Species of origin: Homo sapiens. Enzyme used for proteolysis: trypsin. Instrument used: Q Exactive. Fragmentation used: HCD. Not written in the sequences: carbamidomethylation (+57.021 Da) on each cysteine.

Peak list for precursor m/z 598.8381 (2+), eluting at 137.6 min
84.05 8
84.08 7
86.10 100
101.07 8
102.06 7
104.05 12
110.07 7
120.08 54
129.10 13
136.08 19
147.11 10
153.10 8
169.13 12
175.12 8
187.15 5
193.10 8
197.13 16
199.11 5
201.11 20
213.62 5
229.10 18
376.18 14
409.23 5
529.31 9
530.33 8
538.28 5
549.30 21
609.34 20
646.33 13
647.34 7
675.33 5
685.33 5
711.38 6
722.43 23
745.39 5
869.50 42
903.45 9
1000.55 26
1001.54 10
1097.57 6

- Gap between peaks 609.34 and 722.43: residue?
  They sit 113.09 apart, and that matches leucine or isoleucine (L/I) (residue mass 113.08).

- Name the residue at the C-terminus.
  Arginine, symbol R.

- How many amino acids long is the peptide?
  10 amino acid residues.

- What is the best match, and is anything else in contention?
  VPMFLSLFSR
How sure: 0.99

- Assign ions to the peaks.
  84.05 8 ?
84.08 7 ?
86.10 100 Imm-L/I
101.07 8 ?
102.06 7 ?
104.05 12 Imm-M
110.07 7 ?
120.08 54 Imm-F
129.10 13 ?
136.08 19 ?
147.11 10 ?
153.10 8 ?
169.13 12 a2
175.12 8 y1
187.15 5 ?
193.10 8 ?
197.13 16 b2
199.11 5 ?
201.11 20 int. PM-CO
213.62 5 ?
229.10 18 int. PM
376.18 14 int. PMF
409.23 5 y3
529.31 9 ?
530.33 8 ?
538.28 5 ?
549.30 21 y9^2
609.34 20 y5
646.33 13 ?
647.34 7 ?
675.33 5 ?
685.33 5 ?
711.38 6 ?
722.43 23 y6
745.39 5 ?
869.50 42 y7
903.45 9 ?
1000.55 26 y8
1001.54 10 ?
1097.57 6 ?